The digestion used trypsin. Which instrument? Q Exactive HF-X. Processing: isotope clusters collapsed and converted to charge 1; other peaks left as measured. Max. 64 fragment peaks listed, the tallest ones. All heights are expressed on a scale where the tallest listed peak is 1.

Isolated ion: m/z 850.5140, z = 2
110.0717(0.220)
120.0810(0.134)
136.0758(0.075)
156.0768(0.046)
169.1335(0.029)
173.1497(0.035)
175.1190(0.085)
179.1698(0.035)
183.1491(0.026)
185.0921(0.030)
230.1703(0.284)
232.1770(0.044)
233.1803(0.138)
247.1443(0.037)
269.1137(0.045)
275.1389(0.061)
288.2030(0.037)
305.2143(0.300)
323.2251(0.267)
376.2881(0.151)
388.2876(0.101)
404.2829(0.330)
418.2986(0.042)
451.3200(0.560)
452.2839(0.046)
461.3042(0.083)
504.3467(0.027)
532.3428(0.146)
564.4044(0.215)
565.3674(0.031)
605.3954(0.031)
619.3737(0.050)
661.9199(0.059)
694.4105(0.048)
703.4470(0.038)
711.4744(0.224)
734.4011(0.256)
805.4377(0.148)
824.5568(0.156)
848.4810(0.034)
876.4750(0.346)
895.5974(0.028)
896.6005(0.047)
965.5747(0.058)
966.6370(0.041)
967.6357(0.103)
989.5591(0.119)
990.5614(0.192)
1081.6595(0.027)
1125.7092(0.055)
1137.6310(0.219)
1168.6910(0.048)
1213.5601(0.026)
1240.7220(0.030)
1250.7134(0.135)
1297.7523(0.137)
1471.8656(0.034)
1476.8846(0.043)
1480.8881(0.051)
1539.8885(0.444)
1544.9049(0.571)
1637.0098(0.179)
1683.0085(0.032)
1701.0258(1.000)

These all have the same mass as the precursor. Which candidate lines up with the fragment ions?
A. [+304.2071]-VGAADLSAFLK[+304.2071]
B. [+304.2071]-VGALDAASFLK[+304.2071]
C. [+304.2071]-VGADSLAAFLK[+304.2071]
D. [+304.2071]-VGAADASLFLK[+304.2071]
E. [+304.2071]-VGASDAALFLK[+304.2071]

Option E. Series b and y, matched ions: 8 for A, 8 for B, 10 for C, 10 for D and 16 for E.

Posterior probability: 99%
Peak identities: F immonium 120.0810, cleaved tag 305.2143, a1 376.2881, b1 404.2829, y1 451.3200, b2 461.3042, a3 504.3467, b3 532.3428, y2 564.4044, b4 619.3737, y3 711.4744, b5 734.4011, b6 805.4377, y4 824.5568, a7 848.4810, b7 876.4750, y5 895.5974, y6 966.6370, b8 989.5591, y7 1081.6595, y8 1168.6910